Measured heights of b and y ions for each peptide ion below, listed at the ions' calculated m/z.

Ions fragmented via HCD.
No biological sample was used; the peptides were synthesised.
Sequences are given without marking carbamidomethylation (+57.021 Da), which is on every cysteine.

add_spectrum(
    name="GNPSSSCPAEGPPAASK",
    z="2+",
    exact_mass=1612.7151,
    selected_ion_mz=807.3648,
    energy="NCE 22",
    mz_values=np.array([1442.6581, 1380.5848, 1345.6052, 1309.5477, 1258.5732, 1171.5413, 1084.5092, 1044.4052, 987.3836, 924.4785, 858.3411, 756.3887, 721.8326, 690.2512, 627.3461, 570.3246, 530.2205, 473.2718, 443.1885, 356.1565, 305.1819, 234.1448]),
    intensity_values=np.array([200, 200, 200, 200, 600, 700, 800, 200, 500, 2600, 200, 300, 10000, 900, 1100, 500, 200, 100, 100, 300, 300, 300]),
    assignment=["y15", "b15", "y14", "b14", "y13", "y12", "y11", "b11", "b10", "y10", "b9", "y8", "y15++", "b7", "y7", "y6", "b6", "y5", "b5", "b4", "y3", "y2"]
)

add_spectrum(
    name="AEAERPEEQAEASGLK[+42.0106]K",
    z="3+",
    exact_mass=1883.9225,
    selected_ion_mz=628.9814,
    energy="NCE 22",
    mz_values=np.array([1240.5441, 1111.5015, 1040.4644, 973.5313, 912.4058, 907.4500, 869.9158, 845.4727, 842.9286, 807.4101, 784.8630, 783.3632, 774.4356, 742.8888, 728.3210, 699.8102, 664.8383, 656.2942, 645.3930, 620.7756, 574.3559, 557.2678, 556.2543, 551.7906, 520.7358, 487.3239, 456.7065, 430.3024, 423.2400, 401.1667, 387.7214, 323.2001, 317.2183, 287.6816, 272.1241, 201.0870, 147.1128]),
    intensity_values=np.array([200, 600, 800, 100, 800, 400, 700, 1801, 10000, 1300, 100, 300, 2700, 700, 200, 1100, 700, 2500, 3601, 4199, 2900, 700, 3701, 100, 3401, 1500, 300, 200, 500, 200, 400, 200, 300, 100, 600, 3301, 400]),
    assignment=["b11", "b10", "b9", "y9", "b8", "y16++", "b16++", "y8", "y15++", "y14++", "b15++", "b7", "y7", "y13++", "b14++", "b13++", "y12++", "b12++", "y6", "b11++", "y5", "b5", "b10++", "y10++", "b9++", "y4", "b8++", "y3", "y8++", "b4", "y7++", "y6++", "y2", "y5++", "b3", "b2", "y1"]
)

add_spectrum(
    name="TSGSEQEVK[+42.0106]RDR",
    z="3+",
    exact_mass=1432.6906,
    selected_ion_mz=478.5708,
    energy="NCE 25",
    mz_values=np.array([666.8287, 623.3127, 594.8020, 551.2860, 486.7647, 422.7354, 189.0870, 175.1190]),
    intensity_values=np.array([3999, 10000, 1100, 500, 400, 100, 1300, 300]),
    assignment=["y11++", "y10++", "y9++", "y8++", "y7++", "y6++", "b2", "y1"]
)

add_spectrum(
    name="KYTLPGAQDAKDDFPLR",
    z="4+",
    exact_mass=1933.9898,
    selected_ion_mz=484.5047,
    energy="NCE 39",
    mz_values=np.array([1076.5371, 961.5101, 890.4730, 762.3781, 666.8307, 660.3715, 647.3511, 602.8015, 538.7722, 532.3242, 506.2973, 481.2587, 445.7402, 393.2133, 385.2558, 292.1656, 288.2030, 193.1315, 175.1190]),
    intensity_values=np.array([1803, 2296, 2132, 7542, 1639, 2296, 3935, 492, 984, 9672, 5412, 1148, 1639, 2296, 9343, 1639, 2296, 1312, 10000]),
    assignment=["y9", "y8", "y7", "y6", "y12++", "b6", "y5", "y10++", "y9++", "y4", "b4", "y8++", "y7++", "b3", "y3", "b2", "y2", "y3++", "y1"]
)

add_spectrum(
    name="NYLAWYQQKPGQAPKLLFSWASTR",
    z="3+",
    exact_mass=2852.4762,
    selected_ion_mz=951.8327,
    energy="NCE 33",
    mz_values=np.array([1786.9962, 1658.9012, 1561.8485, 1504.8270, 1376.7686, 1305.7313, 1288.6923, 1232.1503, 1208.6786, 1196.6317, 1103.5920, 1080.5836, 1022.0604, 967.4996, 958.0311, 894.0018, 854.4155, 829.9543, 811.3774, 781.4279, 707.3471, 688.8879, 653.3693, 648.3140, 620.3151, 604.8430, 462.2347, 434.2358, 391.1976, 363.1987, 354.1772, 278.1135, 276.1666, 175.1190]),
    intensity_values=np.array([300, 5898, 500, 300, 1400, 4500, 600, 1300, 600, 1400, 2300, 2300, 700, 2900, 500, 2100, 3401, 5098, 300, 400, 2200, 200, 600, 700, 1200, 300, 2700, 1000, 10000, 1200, 1400, 8599, 200, 1100]),
    assignment=["y16", "y15", "y14", "y13", "y12", "y11", "y22++", "y21++", "y10", "y20++", "y19++", "y9", "y18++", "y8", "y17++", "y16++", "y7", "y15++", "b6", "y14++", "y6", "y12++", "y11++", "b5", "y5", "y10++", "b4", "y4", "b3", "y3", "y6++", "b2", "y2", "y1"]
)

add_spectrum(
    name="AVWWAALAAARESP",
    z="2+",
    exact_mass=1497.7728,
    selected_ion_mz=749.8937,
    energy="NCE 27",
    mz_values=np.array([1383.7168, 1328.6746, 1296.6848, 1167.6422, 1142.5953, 1011.5411, 956.5160, 940.5040, 885.4789, 869.4669, 814.4418, 798.4297, 701.3577, 692.3621, 685.3456, 664.8409, 648.8460, 630.3206, 614.3085, 584.3247, 571.8013, 559.2834, 543.2714, 488.2463, 357.1921, 332.1452, 203.1026, 171.1128, 116.0706]),
    intensity_values=np.array([3101, 800, 1400, 900, 4299, 200, 9199, 1100, 9800, 1600, 5898, 2200, 10000, 400, 3501, 1000, 400, 7100, 3101, 700, 400, 4099, 2500, 2000, 5498, 200, 2200, 1000, 4099]),
    assignment=["b13", "y12", "b12", "b11", "y11", "b10", "y10", "b9", "y9", "b8", "y8", "b7", "y7", "b13++", "b6", "y12++", "b12++", "y6", "b5", "b11++", "y11++", "y5", "b4", "y4", "b3", "y3", "y2", "b2", "y1"]
)